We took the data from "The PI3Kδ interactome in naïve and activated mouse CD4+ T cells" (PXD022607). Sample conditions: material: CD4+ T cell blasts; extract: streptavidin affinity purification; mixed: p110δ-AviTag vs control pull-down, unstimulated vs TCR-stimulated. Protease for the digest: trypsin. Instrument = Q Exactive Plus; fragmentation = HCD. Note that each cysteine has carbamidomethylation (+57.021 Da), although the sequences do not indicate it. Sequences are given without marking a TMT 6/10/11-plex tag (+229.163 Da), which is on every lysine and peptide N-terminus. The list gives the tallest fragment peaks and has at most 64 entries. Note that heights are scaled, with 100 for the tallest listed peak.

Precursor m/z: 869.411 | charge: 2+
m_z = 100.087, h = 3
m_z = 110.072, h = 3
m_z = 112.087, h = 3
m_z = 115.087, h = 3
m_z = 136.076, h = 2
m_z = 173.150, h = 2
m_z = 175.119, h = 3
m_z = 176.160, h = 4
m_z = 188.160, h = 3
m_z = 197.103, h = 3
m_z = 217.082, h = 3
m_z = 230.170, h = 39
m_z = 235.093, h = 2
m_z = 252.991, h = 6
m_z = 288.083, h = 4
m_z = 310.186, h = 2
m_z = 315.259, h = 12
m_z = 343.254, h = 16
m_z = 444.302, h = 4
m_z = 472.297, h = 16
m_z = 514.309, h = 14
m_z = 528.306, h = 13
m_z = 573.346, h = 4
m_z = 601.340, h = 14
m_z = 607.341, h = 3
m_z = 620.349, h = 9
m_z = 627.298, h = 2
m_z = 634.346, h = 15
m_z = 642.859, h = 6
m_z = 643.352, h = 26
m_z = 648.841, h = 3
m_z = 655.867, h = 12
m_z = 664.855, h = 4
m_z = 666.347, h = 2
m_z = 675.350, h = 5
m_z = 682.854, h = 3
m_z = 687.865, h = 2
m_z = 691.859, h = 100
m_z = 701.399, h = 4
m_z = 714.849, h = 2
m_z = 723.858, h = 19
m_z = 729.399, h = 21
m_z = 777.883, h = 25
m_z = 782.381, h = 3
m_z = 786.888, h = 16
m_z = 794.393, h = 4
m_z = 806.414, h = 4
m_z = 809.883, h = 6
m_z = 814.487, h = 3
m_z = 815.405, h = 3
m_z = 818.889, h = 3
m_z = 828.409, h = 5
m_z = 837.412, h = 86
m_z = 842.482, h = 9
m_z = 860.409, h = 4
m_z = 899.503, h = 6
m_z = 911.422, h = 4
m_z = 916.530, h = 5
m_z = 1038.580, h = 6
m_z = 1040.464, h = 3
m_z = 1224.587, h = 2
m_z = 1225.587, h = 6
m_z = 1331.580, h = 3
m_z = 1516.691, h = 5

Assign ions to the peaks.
[(235.093, "y2"), (343.254, "b1"), (472.297, "b2"), (601.340, "b3"), (729.399, "b4"), (842.482, "b5"), (899.503, "b6"), (528.306, "b7^2"), (666.347, "b9^2"), (723.858, "b10^2"), (809.883, "b12^2"), (217.082, "y2-H2O"), (1331.580, "y12-CH4SO"), (1038.580, "b7-NH3"), (714.849, "b10-H2O^2"), (315.259, "a1"), (444.302, "a2"), (573.346, "a3"), (701.399, "a4"), (814.487, "a5"), (837.412, "precursor-CH4SO^2"), (860.409, "precursor-H2O^2"), (288.083, "internal N[+0.9840]GD"), (112.087, "immonium R-NH3"), (230.170, "intact tag")]

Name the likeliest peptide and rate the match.
LEEQLGRM[+15.9949]EN[+0.9840]GDT
Conf.: 0.99

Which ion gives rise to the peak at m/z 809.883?
m/z 809.883 = b12^2; the first 12 residues (LEEQLGRMENGD), charge 2+.

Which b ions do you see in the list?
b1, b2, b3, b4, b5, b6, b7, b9, b10 and b12.